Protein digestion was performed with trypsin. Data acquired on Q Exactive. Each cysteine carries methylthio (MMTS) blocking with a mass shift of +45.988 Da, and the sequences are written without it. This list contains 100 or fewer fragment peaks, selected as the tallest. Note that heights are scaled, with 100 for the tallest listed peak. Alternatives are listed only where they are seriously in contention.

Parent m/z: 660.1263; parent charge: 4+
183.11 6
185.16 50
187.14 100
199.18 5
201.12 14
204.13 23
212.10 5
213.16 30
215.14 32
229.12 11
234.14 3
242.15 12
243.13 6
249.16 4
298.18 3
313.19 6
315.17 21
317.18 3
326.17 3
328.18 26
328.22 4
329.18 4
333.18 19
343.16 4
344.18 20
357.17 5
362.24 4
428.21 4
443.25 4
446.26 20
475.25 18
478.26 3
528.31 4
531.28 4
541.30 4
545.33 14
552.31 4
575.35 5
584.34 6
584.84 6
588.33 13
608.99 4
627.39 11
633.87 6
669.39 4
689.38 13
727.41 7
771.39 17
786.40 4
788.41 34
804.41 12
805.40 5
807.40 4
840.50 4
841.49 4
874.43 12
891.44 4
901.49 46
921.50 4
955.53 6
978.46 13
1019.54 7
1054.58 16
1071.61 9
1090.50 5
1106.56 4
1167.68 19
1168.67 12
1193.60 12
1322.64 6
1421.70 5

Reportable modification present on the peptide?
Nope.

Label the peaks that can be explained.
a2 at 185.16 | y8 at 901.49 | y7 at 788.41 | b2 at 213.16 | b3 at 328.18 | y2 at 204.13 | y3-H2O at 315.17 | y4 at 446.26 | y3 at 333.18 | b11 at 1167.68 | y7-NH3 at 771.39 | b10 at 1054.58 | y5 at 545.33 | internal LD-CO at 201.12 | internal LQ at 242.15 | internal LD at 229.12 | y10 at 1071.61 | b11^2+i at 584.84 | internal IE at 243.13 | internal PSK at 313.19 | b12^2 at 633.87 | b11^2 at 584.34 | internal LQD at 357.17 | b13^2 at 669.39 | internal DPSK at 428.21 | internal QDV at 343.16 | y5-NH3 at 528.31 | internal VAAS at 329.18 | internal LDP at 326.17

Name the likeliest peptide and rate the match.
- VLDPSKPFLGLVAASAGILQDVIEGK (secure)
Further peaks fit a co-eluting peptide: TITLEVESSDTIDNVKSK/3 at m/z 660.34, with b2 at 215.14 | y2 at 234.14 | y3 at 362.24 | y5 at 575.35 | y10 at 1106.56 | y12 at 1322.64 | y13 at 1421.70